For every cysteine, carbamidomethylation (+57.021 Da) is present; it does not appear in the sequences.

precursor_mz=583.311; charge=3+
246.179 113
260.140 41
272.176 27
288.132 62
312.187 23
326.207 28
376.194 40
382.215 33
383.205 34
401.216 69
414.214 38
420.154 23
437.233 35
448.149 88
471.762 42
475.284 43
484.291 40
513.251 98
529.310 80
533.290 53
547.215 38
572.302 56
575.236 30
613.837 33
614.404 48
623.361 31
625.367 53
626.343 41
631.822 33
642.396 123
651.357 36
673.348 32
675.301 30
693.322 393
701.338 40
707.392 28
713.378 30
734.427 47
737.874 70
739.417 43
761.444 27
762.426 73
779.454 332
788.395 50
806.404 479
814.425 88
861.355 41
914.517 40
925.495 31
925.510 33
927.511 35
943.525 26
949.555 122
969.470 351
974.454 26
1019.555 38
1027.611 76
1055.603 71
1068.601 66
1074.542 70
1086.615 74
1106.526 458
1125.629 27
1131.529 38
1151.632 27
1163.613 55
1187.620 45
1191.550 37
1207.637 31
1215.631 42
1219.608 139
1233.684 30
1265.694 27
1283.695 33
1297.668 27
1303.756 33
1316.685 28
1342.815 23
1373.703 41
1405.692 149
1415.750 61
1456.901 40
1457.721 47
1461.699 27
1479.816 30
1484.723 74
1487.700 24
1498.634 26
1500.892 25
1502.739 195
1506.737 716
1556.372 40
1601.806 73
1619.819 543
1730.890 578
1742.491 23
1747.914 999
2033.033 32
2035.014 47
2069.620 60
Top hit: KLTWLHYLCTGEVK, 99%
Calculated monoisotopic mass: 1746.9127 Da
Intensity explained: 66%
Backbone bonds with an ion: 13 of 13
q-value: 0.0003
Protein: Cullin-2 (Cul2, Q9D4H8)
Precursor neutral mass: 1746.911 Da
Residues the ladder does not order: none
Assignments: parent (1747.91) | y12 (1506.74) | y13 (1619.82) | y7 (806.40) | y9 (1106.53) | y6 (693.32) | y8 (969.47) | b6 (779.45) | b12 (1502.74) | y11 (1405.69) | y10 (1219.61) | b5 (642.40) | y2 (246.18) | int CTGE (448.15) | b4 (529.31) | a8 (1027.61) | b12-H2O (1484.72) | b13 (1601.81) | b6-NH3 (762.43) | b8 (1055.60) | int LTW (401.22) | int TW (288.13) | y5 (533.29) | b5-NH3 (625.37) | y7-H2O (788.40) | a5 (614.40) | b7++ (471.76) | b9 (1215.63) | int TW-CO (260.14) | b11 (1373.70) | int LHY (414.21) | int LTW-H2O (383.21) | b7-NH3 (925.50) | b3-NH3 (326.21) | b10 (1316.69) | b6-H2O (761.44)

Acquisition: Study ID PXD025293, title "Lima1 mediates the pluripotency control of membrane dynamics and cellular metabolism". The biological material was derived from Mus musculus. Conditions of this sample: treatment: proximity-dependent biotinylation of Lima1 interactors; extract: anti-biotin antibody enrichment of biotinylated peptides. Proteolysis was carried out with trypsin. The measurements were made on timsTOF Pro. Fragment peaks have been charge-reduced to 1+ wherever their charge could be determined.